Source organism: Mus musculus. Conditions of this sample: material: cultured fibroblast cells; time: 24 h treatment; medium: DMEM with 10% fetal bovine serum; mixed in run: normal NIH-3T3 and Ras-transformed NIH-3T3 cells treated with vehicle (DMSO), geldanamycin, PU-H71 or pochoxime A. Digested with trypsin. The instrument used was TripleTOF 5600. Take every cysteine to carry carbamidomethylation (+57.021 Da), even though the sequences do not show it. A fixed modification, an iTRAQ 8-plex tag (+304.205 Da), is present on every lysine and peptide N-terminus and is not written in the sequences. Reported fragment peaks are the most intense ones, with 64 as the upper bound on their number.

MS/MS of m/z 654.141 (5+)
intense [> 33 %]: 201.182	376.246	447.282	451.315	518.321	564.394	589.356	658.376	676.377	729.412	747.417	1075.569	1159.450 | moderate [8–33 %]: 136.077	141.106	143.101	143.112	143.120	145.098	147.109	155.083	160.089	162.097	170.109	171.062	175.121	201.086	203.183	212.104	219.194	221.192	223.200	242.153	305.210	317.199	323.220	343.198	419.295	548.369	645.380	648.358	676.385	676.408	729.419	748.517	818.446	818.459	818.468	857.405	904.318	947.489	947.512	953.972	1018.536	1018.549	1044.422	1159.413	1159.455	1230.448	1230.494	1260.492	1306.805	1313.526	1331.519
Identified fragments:
- 451.32: y1
- 564.39: y2
- 748.52: y4
- 953.97: y15(2+)
- 376.25: b1
- 447.28: b2
- 518.32: b3
- 589.36: b4
- 676.39: b5
- 747.42: b6
- 818.47: b7
- 947.51: b8
- 1018.55: b9
- 1075.57: b10
- 658.38: b5-H2O
- 729.42: b6-H2O
- 419.30: a2
- 201.09: internal AE
- 343.20: internal GIAT
- 305.21: cleaved tag
Leading candidate: AAAASAAEAGIATPGTEGERDSDDALLK, 0.99
Formula: C123[13C]14H228N38[15N]2O51 | Bond coverage: 14 of 27 | Residues the ladder does not order: I11-T13, P14-D24, A25-L26